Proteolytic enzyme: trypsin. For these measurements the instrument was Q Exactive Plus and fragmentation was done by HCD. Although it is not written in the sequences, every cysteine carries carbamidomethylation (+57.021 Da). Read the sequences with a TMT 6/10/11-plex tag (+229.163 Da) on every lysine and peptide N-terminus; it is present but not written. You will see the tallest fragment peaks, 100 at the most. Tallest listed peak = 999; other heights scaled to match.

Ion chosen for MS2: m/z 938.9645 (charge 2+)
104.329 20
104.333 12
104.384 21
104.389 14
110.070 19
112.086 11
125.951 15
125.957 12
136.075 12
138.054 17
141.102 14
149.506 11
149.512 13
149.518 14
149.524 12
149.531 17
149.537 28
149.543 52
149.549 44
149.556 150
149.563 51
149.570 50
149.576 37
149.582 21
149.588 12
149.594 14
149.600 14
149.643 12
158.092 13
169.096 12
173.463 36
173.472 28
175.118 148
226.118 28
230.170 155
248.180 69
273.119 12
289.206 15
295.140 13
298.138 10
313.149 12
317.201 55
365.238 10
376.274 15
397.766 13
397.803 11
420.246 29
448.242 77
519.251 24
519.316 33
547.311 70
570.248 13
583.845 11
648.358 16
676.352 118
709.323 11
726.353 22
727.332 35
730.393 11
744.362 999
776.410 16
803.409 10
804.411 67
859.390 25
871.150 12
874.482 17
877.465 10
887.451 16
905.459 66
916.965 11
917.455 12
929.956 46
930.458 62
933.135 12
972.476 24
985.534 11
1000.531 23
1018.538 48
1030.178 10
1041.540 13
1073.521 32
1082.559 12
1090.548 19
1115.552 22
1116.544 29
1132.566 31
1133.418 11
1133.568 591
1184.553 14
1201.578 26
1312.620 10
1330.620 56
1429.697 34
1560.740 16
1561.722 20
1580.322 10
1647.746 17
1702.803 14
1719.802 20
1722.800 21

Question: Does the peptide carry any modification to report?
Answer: No modification to report.

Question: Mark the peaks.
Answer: R-NH3 immonium at 112.086, y1-NH3 at 158.092, y1 at 175.118, int PQ at 226.118, cleaved tag at 230.170, y2-NH3 at 273.119, a1 at 289.206, int PQS-H2O at 295.140, int PQS at 313.149, b1 at 317.201, a2 at 420.246, b2 at 448.242, y5 at 519.251, a3 at 519.316, b3 at 547.311, int PQSAAD at 570.248, a4 at 648.358, b4 at 676.352, y7-H2O at 726.353, y7-NH3 at 727.332, y7 at 744.362, b5 at 804.411, y8 at 859.390, a6 at 877.465, b6-H2O at 887.451, b6 at 905.459, precursor-H2O++ at 929.956, precursor-NH3++ at 930.458, y9 at 972.476, b7-H2O at 1000.531, b7 at 1018.538, y10 at 1073.521, b8-H2O at 1115.552, b8-NH3 at 1116.544, b8 at 1133.568, y11-NH3 at 1184.553, y11 at 1201.578, y12-H2O at 1312.620, y12 at 1330.620, y13 at 1429.697, y14 at 1560.740, b14 at 1702.803

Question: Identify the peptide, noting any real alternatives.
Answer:
- SMVEQTLDPQSAADR (prob. 0.99)

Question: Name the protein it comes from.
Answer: Uncharacterized protein (CTHT_0026480, G0S6J9, Chaetomium thermophilum), residues 259 to 273.

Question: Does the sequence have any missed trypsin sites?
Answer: No.

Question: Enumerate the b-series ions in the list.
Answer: b1, b2, b3, b4, b5, b6, b7, b8 and b14.